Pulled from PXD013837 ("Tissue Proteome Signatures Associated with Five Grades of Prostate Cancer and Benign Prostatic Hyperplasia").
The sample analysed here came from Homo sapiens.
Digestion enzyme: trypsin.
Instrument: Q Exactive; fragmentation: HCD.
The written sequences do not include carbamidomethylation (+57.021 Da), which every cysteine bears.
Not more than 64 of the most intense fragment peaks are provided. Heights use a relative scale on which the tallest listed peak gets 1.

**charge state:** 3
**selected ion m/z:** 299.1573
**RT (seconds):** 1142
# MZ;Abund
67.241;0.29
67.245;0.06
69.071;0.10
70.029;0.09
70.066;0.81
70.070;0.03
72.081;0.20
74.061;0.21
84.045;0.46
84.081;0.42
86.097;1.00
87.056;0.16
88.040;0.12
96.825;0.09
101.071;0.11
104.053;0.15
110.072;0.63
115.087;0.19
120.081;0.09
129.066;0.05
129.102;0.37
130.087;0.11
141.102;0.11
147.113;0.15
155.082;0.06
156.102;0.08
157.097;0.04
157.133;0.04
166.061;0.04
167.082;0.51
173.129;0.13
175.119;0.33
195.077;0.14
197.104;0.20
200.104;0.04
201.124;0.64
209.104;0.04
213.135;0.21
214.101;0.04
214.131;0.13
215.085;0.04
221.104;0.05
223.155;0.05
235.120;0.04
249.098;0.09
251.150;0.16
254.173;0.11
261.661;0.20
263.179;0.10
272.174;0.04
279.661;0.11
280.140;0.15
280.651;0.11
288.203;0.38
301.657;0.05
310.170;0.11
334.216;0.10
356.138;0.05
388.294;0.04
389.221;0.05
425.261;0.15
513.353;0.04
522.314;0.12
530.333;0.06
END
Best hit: QMNPHIR, 0.85
Modifications: none
Calculated mass: 894.4494 Da
Error: +0.7 ppm
Backbone bonds with an ion: 4 of 6
Taxon: Homo sapiens
Measured neutral mass: 894.450 Da
Order taken from the database: Q1-N3
Explained peaks: 175.12 (y1), 288.20 (y2), 425.26 (y3), 213.14 (y3(2+)), 522.31 (y4), 261.66 (y4(2+)), 310.17 (y5-NH3(2+)), 356.14 (b3-H2O), 101.07 (a1), 70.07 (immonium P), 84.05 (immonium Q-NH3), 86.10 (immonium L/I), 87.06 (immonium N), 104.05 (immonium M), 110.07 (immonium H)